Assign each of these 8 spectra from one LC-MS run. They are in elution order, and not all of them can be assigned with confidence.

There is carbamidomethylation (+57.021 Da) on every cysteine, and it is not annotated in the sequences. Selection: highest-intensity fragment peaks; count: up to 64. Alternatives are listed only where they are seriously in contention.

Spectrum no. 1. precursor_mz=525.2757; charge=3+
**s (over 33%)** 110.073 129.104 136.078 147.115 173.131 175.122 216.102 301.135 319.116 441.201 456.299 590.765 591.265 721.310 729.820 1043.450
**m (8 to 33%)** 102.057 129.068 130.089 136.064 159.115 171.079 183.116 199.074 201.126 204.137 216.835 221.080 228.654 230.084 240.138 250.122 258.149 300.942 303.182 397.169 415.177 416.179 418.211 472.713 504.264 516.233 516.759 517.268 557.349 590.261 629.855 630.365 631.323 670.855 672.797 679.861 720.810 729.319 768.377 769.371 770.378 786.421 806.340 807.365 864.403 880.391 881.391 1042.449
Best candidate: TNS(fo)TVEKNDTPAIR (0.25); else TNST(fo)VEKNDTPAIR (0.10)
Ion assignments (first sequence): {"y4": 456.299, "b2": 216.102, "y1": 175.122, "y5": 557.349, "y4^2+": 228.654, "y7": 786.421, "b7-H2O": 770.378, "imm(E)": 102.057, "y12^2+": 679.861, "b2-NH3": 199.074, "y12-H2O^2+": 670.855}

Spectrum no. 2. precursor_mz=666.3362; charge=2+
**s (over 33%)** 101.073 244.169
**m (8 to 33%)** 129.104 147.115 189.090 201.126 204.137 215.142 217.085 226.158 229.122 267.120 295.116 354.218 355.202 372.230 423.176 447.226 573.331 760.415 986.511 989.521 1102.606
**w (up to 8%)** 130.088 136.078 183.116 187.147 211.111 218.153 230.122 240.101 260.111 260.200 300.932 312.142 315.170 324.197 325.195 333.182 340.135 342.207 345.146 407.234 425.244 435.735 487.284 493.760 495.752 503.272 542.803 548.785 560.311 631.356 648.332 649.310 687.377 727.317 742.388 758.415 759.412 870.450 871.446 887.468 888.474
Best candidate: SEQPMANPTDLK at M+1 (0.90)
Ion assignments: {"imm(Q)": 101.073, "y9": 986.511, "b2": 217.085, "y1-H2O": 129.104, "y1": 147.115, "y5": 573.331, "a2": 189.090, "y7 13C": 759.412, "y10-H2O^2+": 548.785, "y8-H2O": 871.446, "y2": 260.200, "b3": 345.146, "y9^2+": 493.760, "y7": 758.415, "y6": 687.377, "y1-NH3": 130.088}

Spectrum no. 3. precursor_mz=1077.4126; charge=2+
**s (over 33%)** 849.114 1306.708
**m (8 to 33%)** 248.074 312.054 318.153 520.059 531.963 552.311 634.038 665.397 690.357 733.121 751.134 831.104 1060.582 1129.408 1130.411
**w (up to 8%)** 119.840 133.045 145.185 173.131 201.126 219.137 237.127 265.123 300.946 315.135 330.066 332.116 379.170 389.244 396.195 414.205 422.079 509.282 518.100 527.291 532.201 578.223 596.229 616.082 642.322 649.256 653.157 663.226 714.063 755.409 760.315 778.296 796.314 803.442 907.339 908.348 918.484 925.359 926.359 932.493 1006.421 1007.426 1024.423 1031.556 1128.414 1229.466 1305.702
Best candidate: TYTDDAEEVGSN(deam)DCESCSI at M+1 (0.75); else TYTDDAEEVGSNDCESCSI at M+2 (0.15)
Ion assignments (first sequence): {"y10 13C": 1130.411, "y10": 1129.408, "y2": 219.137, "a2": 237.127, "b8 13C": 926.359, "y3": 379.170, "b2": 265.123, "b8": 925.359, "b6-H2O": 649.256, "b9-H2O 13C": 1007.426, "b7-H2O": 778.296, "b8-H2O 13C": 908.348, "b8-H2O": 907.339, "b9": 1024.423, "b5": 596.229, "y2-H2O": 201.126, "imm(C(cam))": 133.045, "b9-H2O": 1006.421, "b5-H2O": 578.223, "b7": 796.314}

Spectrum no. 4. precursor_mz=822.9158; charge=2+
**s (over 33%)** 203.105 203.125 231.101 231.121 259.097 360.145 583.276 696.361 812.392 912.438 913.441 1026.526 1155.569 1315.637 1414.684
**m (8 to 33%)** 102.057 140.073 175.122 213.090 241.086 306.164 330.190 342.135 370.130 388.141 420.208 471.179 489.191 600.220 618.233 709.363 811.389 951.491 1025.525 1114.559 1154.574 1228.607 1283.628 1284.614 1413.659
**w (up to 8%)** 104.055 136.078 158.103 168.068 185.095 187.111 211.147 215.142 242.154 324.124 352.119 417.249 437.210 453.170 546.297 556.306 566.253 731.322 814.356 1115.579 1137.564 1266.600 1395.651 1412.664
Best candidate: MVVSNYEIYEIER (0.99)
Ion assignments: {"a2": 203.125, "b2": 231.121, "y10": 1315.637, "y1": 175.122, "y7": 951.491, "y5": 709.363, "imm(E)": 102.057, "y8": 1114.559, "y9": 1228.607, "b3": 330.190, "imm(Y)": 136.078, "imm(M)": 104.055, "y4": 546.297, "y3": 417.249}

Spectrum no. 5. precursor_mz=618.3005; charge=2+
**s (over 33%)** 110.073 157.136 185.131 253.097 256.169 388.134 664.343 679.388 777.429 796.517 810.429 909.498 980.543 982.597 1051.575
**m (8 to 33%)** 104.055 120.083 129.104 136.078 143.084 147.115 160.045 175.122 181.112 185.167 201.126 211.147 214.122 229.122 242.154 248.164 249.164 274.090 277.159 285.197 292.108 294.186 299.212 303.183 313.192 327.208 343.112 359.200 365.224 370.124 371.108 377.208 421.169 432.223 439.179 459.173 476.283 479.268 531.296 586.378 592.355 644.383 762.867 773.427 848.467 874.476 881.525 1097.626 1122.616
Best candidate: (fo)-MNNALGMVETK (0.90)
Ion assignments: {"y6": 664.343, "b3": 388.134, "y7": 777.429, "b4": 459.173, "y2": 248.164, "y1": 147.115, "y1-H2O": 129.104, "y4": 476.283, "b2": 274.090, "y3-H2O": 359.200, "b3-H2O": 370.124, "y3": 377.208, "imm(M)": 104.055, "y8": 848.467, "b3-NH3": 371.108, "b1": 160.045}

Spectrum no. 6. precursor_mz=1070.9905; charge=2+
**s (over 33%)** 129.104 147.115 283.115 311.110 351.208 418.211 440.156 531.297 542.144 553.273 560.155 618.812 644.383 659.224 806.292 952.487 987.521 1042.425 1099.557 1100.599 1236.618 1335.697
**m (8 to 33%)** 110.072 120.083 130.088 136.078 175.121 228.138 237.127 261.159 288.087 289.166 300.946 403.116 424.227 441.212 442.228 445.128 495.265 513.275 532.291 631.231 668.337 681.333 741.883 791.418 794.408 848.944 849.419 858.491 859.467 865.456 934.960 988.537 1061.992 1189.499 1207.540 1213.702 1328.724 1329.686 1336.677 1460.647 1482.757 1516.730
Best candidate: (fo)-EDGDDVFVHFSAIQSDGFK (0.90)
Ion assignments: {"b6": 659.224, "y11": 1236.618, "b5": 560.155, "y3": 351.208, "y9": 952.487, "y10": 1099.557, "y11^2+": 618.812, "y1": 147.115, "b9": 1042.425, "y12": 1335.697, "b5-H2O": 542.144, "y1-H2O": 129.104, "y5": 553.273, "b7": 806.292, "y6": 681.333, "imm(F)": 120.083, "y13^2+": 741.883, "y13": 1482.757, "p-H2O^2+": 1061.992, "y17^2+": 934.960, "int. DGD": 288.087, "y14^2+": 791.418, "a6": 631.231, "y8": 865.456, "int. DGDD": 403.116, "b10": 1189.499, "b4": 445.128, "y1-NH3": 130.088, "b13": 1460.647, "imm(H)": 110.072, "y7": 794.408}

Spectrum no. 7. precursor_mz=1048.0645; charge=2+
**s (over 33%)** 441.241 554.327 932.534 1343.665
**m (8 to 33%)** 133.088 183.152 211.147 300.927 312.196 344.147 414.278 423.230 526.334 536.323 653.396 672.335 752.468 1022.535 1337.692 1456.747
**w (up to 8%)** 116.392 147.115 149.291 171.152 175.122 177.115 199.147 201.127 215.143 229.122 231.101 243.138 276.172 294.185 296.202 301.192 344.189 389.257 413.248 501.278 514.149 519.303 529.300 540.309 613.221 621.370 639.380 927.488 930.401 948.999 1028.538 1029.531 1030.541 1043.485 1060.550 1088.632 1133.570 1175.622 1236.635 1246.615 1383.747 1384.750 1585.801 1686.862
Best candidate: VVPITEIPADW(diox)EALDIGPK (0.85)
Ion assignments: {"y12": 1343.665, "int. PITE": 441.241, "int. PITEI": 554.327, "int. PIT": 312.196, "y4": 414.278, "y12^2+": 672.335, "b7": 752.468, "y13": 1456.747, "b6": 639.380, "y15": 1686.862, "int. PIT-H2O": 294.185, "y17^2+": 948.999, "b6-H2O": 621.370, "int. ITE": 344.189, "y3": 301.192, "b2": 199.147, "a2": 171.152, "y14": 1585.801, "y11": 1246.615, "y1": 147.115, "b3": 296.202, "y9": 1060.550, "int. ALDI": 413.248}

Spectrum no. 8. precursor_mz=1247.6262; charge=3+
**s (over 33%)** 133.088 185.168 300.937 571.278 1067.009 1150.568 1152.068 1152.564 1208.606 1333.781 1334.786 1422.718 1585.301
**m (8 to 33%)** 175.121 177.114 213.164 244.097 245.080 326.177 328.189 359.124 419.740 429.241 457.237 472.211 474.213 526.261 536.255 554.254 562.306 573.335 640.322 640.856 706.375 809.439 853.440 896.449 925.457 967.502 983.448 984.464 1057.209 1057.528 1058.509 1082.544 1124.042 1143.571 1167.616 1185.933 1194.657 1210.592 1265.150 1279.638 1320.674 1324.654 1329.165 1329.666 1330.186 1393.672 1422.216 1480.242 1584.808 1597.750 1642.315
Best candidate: VLDENPLDWQ(deam)LLGIGGNGHIGFNEPGASFEGTTQR at M+1 (0.80); else VLDENPLDWQLLGIGGNGHIGFNEPGASFEGTTQR at M+2 (0.05)
Ion assignments (first sequence): {"y23^2+ 13C": 1152.564, "y23^2+": 1152.068, "y30^2+": 1585.301, "y21^2+": 1067.009, "y11": 1150.568, "y27^2+": 1422.718, "b5": 571.278, "a2": 185.168, "y24^2+": 1208.606, "b3": 328.189, "int. DEN": 359.124, "y25^2+": 1265.150, "y26^2+": 1329.666, "y28^2+": 1480.242, "y15": 1597.750, "int. PLD": 326.177, "y5": 562.306, "y8": 925.457, "b2": 213.164, "y26-H2O^2+": 1320.674, "b9": 1082.544, "y1": 175.121, "b8": 896.449, "y31^2+": 1642.315, "b5-NH3": 554.254, "int. LDEN": 472.211, "b4": 457.237, "y21-NH3^2+": 1058.509, "a4": 429.241, "y13": 1393.672, "b11": 1324.654}

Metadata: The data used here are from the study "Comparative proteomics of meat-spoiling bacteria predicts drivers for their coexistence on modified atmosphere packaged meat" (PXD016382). The sample: material: bacterial cells; medium: meat simulation medium; time: exponential growth phase. Proteins were cut into peptides with trypsin. Fragmentation was carried out by HCD, with Q Exactive HF-X as the instrument.